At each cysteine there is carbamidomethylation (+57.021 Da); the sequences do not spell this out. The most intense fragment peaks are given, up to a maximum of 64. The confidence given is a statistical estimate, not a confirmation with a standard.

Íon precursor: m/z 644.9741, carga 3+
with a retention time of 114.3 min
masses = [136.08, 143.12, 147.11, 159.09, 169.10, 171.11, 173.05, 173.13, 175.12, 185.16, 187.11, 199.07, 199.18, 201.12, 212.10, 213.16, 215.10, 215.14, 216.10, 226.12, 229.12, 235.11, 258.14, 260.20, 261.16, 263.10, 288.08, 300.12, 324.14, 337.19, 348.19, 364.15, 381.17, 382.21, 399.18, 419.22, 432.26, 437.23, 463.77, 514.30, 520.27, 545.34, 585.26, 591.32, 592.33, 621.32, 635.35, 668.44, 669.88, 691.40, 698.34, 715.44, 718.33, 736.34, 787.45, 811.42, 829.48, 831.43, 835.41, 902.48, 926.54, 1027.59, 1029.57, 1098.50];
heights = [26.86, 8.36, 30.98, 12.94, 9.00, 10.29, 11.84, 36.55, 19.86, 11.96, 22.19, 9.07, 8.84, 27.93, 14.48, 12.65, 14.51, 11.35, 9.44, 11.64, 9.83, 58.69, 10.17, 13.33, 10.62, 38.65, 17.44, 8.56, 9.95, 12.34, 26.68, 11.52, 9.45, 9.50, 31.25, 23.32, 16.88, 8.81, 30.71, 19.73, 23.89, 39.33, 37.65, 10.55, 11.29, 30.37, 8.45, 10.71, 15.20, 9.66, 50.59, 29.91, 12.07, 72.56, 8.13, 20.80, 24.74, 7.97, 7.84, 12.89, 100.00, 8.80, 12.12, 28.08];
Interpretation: NFHWLIGDDVDTTASNK (prob. 99%)
Chemical formula: C85H125N23O29
Precursor mass error: -0.5 ppm
Backbone bonds with an ion: 12 of 16
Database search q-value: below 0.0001
Source protein: Deoxyribonuclease 1 like 4, tandem duplicate 1 (dnase1l4.1, A0A671UKQ4)
Position in protein: 191-207
Protein's organism: Sparus aurata
Neutral mass: 1931.900 Da
Residues whose order the peaks leave open: N1-H3, G7-D9
Assigned peaks: y1 = 147.11, y2 = 261.16, y3 = 348.19, y4 = 419.22, y5 = 520.27, y6 = 621.32, y7 = 736.34, y8 = 835.41, b3 = 399.18, b4 = 585.26, b5 = 698.34, b6 = 811.42, b9 = 1098.50, y7-H2O = 718.33, b3-H2O = 381.17, internal GDD = 288.08, internal HWL = 437.23, Imm-W = 159.09

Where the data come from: Species sampled: Sparus aurata. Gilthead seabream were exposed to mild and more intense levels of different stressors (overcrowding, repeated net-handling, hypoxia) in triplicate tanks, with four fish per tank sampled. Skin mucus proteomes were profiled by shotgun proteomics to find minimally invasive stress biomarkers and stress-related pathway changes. The sample: material: skin mucus; treatment: repeated net-handling. The proteins were cleaved with trypsin. Data acquired on Q Exactive.